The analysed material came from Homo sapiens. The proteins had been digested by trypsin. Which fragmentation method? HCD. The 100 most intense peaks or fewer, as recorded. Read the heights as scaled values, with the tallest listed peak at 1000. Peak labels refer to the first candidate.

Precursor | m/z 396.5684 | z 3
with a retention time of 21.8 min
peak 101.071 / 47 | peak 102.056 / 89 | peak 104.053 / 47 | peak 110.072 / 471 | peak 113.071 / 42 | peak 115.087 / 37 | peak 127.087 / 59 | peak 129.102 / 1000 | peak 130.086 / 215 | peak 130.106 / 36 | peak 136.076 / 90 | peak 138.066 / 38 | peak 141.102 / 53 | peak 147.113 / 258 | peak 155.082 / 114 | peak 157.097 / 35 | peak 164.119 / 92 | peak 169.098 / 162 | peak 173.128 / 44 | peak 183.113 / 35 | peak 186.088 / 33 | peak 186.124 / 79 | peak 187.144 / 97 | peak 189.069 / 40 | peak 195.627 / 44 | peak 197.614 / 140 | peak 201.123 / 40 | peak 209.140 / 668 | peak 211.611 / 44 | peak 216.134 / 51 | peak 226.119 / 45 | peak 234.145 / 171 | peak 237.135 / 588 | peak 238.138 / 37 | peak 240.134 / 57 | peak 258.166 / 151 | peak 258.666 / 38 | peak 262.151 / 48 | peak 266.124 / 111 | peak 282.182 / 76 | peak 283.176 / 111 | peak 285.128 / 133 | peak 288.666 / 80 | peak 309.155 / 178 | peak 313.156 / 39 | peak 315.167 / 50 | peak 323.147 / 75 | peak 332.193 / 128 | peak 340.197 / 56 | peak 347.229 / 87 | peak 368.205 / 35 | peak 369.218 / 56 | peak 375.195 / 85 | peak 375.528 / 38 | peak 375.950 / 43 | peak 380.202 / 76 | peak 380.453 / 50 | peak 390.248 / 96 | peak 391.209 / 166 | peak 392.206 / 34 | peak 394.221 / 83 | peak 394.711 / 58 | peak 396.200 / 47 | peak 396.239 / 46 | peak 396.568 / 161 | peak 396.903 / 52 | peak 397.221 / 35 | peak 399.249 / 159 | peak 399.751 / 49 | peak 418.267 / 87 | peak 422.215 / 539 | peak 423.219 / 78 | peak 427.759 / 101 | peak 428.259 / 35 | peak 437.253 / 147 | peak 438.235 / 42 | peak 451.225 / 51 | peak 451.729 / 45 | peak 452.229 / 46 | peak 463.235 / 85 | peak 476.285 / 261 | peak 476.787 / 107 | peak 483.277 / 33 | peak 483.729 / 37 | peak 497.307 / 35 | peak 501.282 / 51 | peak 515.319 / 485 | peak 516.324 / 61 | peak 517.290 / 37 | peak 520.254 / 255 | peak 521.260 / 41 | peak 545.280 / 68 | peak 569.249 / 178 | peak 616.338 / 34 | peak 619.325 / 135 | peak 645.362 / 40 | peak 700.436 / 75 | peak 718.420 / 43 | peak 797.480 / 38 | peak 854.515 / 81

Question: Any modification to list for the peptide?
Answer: No modifications to list.

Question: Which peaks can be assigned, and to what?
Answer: 147.113: y1 | 234.145: y2 | 347.229: y3 | 418.267: y4 | 515.319: y5 | 258.166: y5²⁺ | 700.436: y7 | 399.249: y8²⁺ | 854.515: y9 | 427.759: y9²⁺ | 476.285: y10²⁺ | 237.135: b2 | 391.209: b4 | 545.280: b6 | 129.102: y1-H2O | 130.086: y1-NH3 | 216.134: y2-H2O | 201.123: y4-NH3²⁺ | 497.307: y5-H2O | 209.140: a2 | 517.290: a6 | 396.568: precursor³⁺ | 127.087: internal PG-CO | 141.102: internal PA-CO | 155.082: internal PG | 169.098: internal PA | 186.124: internal GK | 282.182: internal PAL | 283.176: internal PGK | 309.155: internal PGPG | 340.197: internal GPGK | 437.253: internal PGPGK | 110.072: imm H | 130.106: y1-H2O+i | 238.138: b2+i | 258.666: y5²⁺+i | 396.903: precursor³⁺+i | 399.751: y8²⁺+i | 428.259: y9²⁺+i | 476.787: y10²⁺+i | 516.324: y5+i

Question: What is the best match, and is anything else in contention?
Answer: HVPGPGKPALSK (confident)